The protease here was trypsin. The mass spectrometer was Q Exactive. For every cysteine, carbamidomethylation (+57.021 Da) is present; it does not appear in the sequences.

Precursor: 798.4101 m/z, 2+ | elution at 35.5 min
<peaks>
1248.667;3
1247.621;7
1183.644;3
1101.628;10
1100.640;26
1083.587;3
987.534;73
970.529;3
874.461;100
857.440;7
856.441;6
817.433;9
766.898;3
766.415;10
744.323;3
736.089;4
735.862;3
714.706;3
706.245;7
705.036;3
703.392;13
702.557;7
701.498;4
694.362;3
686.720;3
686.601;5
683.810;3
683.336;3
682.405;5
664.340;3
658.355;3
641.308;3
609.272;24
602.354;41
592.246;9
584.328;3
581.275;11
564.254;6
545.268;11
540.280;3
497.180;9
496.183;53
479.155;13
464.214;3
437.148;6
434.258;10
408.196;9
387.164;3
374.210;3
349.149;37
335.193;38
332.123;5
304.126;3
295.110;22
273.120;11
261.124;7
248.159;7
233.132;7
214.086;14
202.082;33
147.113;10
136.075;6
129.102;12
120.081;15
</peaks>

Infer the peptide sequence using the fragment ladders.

Taking the precursor at m/z 798.4101 with its charge of 2+, we get a neutral mass of 1594.806 Da.

y fragments, read from the C-terminus, starting with one water and one proton (19.018):
y1 147.113: +128.095 = K
y2 248.159: +101.046 = T
y3 335.193: +87.034 = S
y4 434.258: +99.065 = V
y6 602.354: +168.096 = a gap consistent with A + P
y7 703.392: +101.038 = T
y8 817.433: +114.041 = N
y9 874.461: +57.028 = G
y10 987.534: +113.073 = L/I
Delta mass, final y ion to intact peptide (MH+): 608.28 = a gap (residues unknown)

b series from the N-terminal end, starting value H+ (1.007):
b2 202.082: +201.075 = a gap consistent with N + S
b3 349.149: +147.067 = F
b4 496.183: +147.034 = M(+15.99)
b5 609.272: +113.089 = L/I

What the steps support is <201.075>FM[+15.9949]LLGNT<168.096>VSTK; they leave the rest open. L stands for leucine or isoleucine, which have the same mass.

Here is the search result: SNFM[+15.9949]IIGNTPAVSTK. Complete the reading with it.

SN weighs 201.075, for the gap of 201.075.
PA weighs 168.090, for the gap of 168.096.
The peptide's calculated mass is 1594.802 Da.

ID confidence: 0.99
Peaks accounted for:
* 120.081 = Imm-F
* 129.102 = y1-H2O
* 147.113 = y1
* 202.082 = b2
* 233.132 = int M[+15.9949]I-CO
* 248.159 = y2
* 261.124 = int M[+15.9949]I
* 273.120 = int GNT
* 295.110 = int FM[+15.9949]
* 332.123 = b3-NH3
* 335.193 = y3
* 349.149 = b3
* 374.210 = int M[+15.9949]II
* 408.196 = int FM[+15.9949]I
* 434.258 = y4
* 479.155 = b4-NH3
* 496.183 = b4
* 545.268 = b5-CH4SO
* 581.275 = a5
* 592.246 = b5-NH3
* 602.354 = y6
* 609.272 = b5
* 658.355 = b6-CH4SO
* 703.392 = y7
* 817.433 = y8
* 856.441 = y9-H2O
* 857.440 = y9-NH3
* 874.461 = y9
* 970.529 = y10-NH3
* 987.534 = y10
* 1083.587 = y11-NH3
* 1100.640 = y11